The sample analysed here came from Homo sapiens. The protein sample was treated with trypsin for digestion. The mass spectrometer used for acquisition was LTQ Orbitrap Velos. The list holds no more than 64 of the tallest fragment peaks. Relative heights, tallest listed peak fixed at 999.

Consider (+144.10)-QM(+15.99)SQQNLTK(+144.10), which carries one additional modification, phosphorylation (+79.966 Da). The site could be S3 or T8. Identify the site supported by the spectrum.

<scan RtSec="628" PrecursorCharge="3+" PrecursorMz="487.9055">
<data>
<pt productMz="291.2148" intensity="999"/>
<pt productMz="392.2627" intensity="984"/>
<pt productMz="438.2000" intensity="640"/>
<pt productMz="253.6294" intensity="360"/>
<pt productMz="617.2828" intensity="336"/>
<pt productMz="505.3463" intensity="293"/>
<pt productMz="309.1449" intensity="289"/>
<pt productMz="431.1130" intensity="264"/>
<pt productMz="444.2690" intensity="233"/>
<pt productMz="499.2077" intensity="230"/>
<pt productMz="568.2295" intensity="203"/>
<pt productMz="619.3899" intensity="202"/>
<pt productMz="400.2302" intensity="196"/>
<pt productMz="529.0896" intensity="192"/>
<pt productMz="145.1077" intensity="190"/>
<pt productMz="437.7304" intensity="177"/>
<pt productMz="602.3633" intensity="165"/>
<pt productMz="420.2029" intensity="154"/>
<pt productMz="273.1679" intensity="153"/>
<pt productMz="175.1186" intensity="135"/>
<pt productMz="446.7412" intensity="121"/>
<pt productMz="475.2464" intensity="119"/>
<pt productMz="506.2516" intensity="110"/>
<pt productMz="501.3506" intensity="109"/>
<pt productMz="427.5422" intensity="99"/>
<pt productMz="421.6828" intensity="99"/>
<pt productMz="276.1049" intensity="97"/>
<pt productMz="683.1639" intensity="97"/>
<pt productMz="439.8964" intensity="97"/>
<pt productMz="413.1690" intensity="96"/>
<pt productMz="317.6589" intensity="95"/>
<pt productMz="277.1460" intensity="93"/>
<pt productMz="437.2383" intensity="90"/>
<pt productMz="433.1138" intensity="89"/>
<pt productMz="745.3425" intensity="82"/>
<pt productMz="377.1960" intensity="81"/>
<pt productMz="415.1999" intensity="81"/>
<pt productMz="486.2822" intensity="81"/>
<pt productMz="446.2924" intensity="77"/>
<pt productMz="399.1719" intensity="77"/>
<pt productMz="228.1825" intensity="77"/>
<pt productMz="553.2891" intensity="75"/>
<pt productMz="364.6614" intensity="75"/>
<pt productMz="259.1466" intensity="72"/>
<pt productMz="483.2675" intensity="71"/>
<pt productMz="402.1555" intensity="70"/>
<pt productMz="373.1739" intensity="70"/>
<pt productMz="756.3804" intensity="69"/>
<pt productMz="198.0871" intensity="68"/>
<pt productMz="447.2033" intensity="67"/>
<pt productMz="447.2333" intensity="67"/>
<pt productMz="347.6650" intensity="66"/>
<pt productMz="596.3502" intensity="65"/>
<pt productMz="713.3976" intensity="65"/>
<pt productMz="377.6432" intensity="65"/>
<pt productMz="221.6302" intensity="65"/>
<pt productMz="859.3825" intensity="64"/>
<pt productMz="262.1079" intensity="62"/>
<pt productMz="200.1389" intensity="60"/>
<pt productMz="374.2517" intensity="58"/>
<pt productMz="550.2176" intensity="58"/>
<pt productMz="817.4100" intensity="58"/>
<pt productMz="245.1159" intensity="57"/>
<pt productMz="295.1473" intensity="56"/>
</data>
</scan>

The answer is S3, corresponding to (+144.10)-QM(+15.99)S(+79.97)QQNLTK(+144.10). The observation of y_2 at 392.2627, y_3 at 505.3463 and y_4 at 619.3899 is consistent with S3 and inconsistent with T8.

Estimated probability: 99%
Peak annotations:
- 145.1077: cleaved tag
- 273.1679: b_1
- 291.2148: y_1
- 374.2517: y_2-18
- 392.2627: y_2
- 420.2029: b_2
- 505.3463: y_3
- 602.3633: y_4-17
- 617.2828: b_4-98
- 619.3899: y_4
- 745.3425: b_5-98
- 859.3825: b_6-98